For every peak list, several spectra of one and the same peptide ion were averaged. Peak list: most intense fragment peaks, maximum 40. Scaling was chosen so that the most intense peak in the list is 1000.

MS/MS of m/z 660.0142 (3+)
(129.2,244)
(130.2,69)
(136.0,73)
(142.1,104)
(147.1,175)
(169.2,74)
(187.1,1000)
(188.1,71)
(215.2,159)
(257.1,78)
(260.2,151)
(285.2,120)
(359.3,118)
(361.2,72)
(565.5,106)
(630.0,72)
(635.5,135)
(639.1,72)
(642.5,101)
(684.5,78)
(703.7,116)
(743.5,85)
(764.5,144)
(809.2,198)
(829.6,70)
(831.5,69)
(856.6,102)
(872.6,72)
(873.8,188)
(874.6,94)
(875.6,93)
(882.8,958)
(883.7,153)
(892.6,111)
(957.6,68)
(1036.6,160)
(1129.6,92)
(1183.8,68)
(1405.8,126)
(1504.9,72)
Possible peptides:
1. DVFGRPLATEQEFEVLK, secure
Modifications: none
Calculated monoisotopic mass: 1977.0207 Da
Fragment annotation: 147.1 -> y1, 260.2 -> y2, 359.3 -> y3, 635.5 -> y5, 764.5 -> y6, 892.6 -> y7, 809.2 -> y14++, 882.8 -> y15++, 215.2 -> b2, 856.6 -> b8, 957.6 -> b9, 129.2 -> y1-H2O, 187.1 -> a2

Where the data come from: The sample was prepared from Zea mays. Fragmentation type: HCD. Fragments were measured at unit resolution, so match them within 0.5 m/z.